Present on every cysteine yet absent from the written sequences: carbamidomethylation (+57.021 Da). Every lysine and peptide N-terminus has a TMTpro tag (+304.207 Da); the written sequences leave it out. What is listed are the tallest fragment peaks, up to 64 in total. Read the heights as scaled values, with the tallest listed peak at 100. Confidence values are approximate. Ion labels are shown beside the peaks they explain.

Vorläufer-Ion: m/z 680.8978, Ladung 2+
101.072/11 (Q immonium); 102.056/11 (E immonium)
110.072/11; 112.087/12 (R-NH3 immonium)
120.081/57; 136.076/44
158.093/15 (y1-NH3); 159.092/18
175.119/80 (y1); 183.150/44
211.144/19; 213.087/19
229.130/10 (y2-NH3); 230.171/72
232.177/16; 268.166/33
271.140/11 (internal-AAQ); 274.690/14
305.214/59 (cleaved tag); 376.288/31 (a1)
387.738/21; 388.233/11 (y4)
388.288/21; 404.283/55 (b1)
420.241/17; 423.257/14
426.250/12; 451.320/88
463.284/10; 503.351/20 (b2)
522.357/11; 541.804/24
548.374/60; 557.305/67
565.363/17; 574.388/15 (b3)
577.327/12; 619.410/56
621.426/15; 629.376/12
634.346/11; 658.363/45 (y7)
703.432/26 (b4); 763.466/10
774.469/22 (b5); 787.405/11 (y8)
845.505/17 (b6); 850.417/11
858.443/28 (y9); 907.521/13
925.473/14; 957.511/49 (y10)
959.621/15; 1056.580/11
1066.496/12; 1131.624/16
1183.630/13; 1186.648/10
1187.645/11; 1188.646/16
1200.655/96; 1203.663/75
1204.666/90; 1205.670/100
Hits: {"VVAEAAQAAAR": "very strong, 99%"}
Modifications: only the fixed ones; Formula: C52[13C]7H102N16[15N]2O18; Monoisotopic mass: 1359.7795 Da; Precursor mass error: +1.1 ppm; Precursor neutral mass: 1359.781 Da
Further peaks fit a co-eluting peptide: GTNGTDSEFYNPK (3+, m/z 680.02): 451.320: y1, 463.284: b2, 548.374: y2, 577.327: b3, 634.346: b4, 850.417: b6, 1066.496: b8

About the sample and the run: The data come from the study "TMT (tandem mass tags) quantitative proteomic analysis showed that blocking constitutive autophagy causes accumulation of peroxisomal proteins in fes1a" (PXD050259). Derived from Arabidopsis thaliana. Sample conditions: material: seedlings; medium: MS solid medium. The peptides result from digestion with trypsin. Spectra were acquired by HCD fragmentation; the instrument was Q Exactive HF.